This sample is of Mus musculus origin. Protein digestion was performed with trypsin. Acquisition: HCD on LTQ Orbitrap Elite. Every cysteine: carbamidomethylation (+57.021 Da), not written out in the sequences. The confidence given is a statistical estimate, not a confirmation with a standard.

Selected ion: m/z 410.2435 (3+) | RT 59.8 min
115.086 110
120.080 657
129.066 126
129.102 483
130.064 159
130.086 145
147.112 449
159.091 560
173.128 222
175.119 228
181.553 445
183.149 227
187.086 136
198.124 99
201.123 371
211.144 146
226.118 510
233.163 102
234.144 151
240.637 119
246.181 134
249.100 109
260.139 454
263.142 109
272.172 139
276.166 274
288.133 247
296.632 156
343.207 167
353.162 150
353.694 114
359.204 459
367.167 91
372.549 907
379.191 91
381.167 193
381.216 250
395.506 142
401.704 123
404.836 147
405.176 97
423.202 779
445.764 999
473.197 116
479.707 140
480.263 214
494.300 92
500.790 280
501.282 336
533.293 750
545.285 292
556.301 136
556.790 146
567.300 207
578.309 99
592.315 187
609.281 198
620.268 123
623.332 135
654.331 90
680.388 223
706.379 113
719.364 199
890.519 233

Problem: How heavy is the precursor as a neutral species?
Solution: It is 1227.709 Da, since (m/z − 1.00728) × 3 gives that value.

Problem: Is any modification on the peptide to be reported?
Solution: No modification to report.

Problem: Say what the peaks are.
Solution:
mz,ion
175.119,y1
272.172,y2
343.207,y3
480.263,y4
240.637,y4 2+
567.300,y5
680.388,y6
890.519,y8
445.764,y8 2+
372.549,y10 3+
211.144,b2
500.790,y9-H2O 2+
501.282,y9-NH3 2+
183.149,a2

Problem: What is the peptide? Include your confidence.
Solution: LPQPLLSHAPR
Confidence: high, 99%
Lower-ranked matches: none found